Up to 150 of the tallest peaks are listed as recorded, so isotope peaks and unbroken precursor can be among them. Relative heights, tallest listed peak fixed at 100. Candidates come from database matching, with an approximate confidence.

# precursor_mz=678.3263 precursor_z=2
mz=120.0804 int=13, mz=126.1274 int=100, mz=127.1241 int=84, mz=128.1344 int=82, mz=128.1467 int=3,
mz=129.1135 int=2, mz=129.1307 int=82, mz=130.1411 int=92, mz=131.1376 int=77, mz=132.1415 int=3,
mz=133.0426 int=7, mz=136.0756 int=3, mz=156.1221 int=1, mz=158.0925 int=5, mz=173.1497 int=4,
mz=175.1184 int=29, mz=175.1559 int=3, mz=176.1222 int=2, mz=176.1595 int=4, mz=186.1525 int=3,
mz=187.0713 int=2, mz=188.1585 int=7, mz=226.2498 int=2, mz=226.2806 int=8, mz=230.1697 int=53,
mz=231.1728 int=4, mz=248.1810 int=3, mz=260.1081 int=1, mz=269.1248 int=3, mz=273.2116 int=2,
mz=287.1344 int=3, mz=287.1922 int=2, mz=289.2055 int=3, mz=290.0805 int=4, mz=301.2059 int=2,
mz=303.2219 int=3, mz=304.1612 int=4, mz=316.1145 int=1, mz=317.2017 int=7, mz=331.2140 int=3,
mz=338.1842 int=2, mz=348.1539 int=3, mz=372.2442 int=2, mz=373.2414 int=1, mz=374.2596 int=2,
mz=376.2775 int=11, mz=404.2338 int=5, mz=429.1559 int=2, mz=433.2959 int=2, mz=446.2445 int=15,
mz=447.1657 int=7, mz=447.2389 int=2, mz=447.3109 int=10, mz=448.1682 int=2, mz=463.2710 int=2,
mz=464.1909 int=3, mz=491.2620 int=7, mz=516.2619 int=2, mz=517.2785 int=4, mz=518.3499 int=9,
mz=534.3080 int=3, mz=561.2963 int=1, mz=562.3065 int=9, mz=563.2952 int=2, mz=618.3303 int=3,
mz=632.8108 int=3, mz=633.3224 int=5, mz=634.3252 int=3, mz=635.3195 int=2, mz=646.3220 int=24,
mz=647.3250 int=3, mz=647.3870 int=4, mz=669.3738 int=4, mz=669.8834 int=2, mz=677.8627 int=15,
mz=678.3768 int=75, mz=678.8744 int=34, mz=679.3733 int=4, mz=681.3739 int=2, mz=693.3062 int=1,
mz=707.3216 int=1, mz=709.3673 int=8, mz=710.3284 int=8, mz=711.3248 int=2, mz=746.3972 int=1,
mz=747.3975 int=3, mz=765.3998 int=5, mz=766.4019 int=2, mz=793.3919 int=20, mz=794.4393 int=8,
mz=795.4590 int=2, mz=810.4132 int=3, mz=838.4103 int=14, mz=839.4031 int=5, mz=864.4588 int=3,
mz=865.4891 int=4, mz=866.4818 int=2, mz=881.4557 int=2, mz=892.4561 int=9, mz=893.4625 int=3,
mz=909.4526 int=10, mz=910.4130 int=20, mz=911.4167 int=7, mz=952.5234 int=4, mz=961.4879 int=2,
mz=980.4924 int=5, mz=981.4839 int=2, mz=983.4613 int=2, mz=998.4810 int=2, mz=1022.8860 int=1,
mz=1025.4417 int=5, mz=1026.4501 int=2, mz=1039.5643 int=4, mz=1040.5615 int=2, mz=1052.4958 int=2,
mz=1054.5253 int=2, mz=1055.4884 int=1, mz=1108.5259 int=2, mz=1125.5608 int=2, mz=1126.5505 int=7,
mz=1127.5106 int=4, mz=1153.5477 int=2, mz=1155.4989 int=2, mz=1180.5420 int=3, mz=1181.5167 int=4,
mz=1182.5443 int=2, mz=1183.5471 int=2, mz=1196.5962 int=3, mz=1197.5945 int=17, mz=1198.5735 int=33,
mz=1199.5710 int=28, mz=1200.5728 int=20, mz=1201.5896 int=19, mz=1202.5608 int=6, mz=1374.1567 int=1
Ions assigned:
m/z 175.1184: y1 +R
m/z 304.1612: y2 +E
m/z 464.1909: y3 +C[Carbamidomethyl]
m/z 710.3284: y5 +FV
m/z 910.4130: y7 +AE
m/z 1025.4417: y8 +D
m/z 331.2140: b1 +[TMT6plex]-T
m/z 446.2445: b2 +D
m/z 517.2785: b3 +A
m/z 646.3220: b4 +E
m/z 793.3919: b5 +F
m/z 892.4561: b6 +V
m/z 1052.4958: b7 +C[Carbamidomethyl]
m/z 1181.5167: b8 +E
m/z 158.0925: y1-17
m/z 287.1344: y2-17
m/z 447.1657: y3-17
m/z 693.3062: y5-17
m/z 303.2219: a1
m/z 618.3303: a4
m/z 765.3998: a5
m/z 864.4588: a6
m/z 316.1145: int(DAE)
m/z 348.1539: int(AEF)
m/z 120.0804: F immonium
m/z 129.1135: R immonium
m/z 133.0426: C(cam) immonium
m/z 230.1697: whole tag
m/z 126.1274: reporter
m/z 127.1241: reporter
m/z 128.1344: reporter
m/z 129.1307: reporter
m/z 130.1411: reporter
m/z 131.1376: reporter
m/z 132.1415: reporter+i
m/z 176.1222: y1+i
m/z 231.1728: whole tag+i
m/z 448.1682: y3-17+i
m/z 647.3250: b4+i
m/z 766.4019: a5+i
m/z 893.4625: b6+i
m/z 911.4167: y7+i
m/z 1026.4501: y8+i
Assignment: [TMT6plex]-TDAEFVC[Carbamidomethyl]ER, high
Monoisotopic mass: 1354.6390 Da | Error: -0.7 ppm | Intensity explained: 60% | Cleavages seen: 8 of 8 | From protein: Breast cancer type 1 susceptibility protein (BRCA1, P38398) | Residues: 1691-1699 | Residues the ladder does not order: none

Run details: The sample analysed here came from Homo sapiens. Recorded for this sample: strain: SaOS-2; material: osteosarcoma cells; tmt mix: MST4 overexpression and empty vector control, three replicates each. Digest: trypsin. Instrument = Orbitrap Fusion; fragmentation = HCD.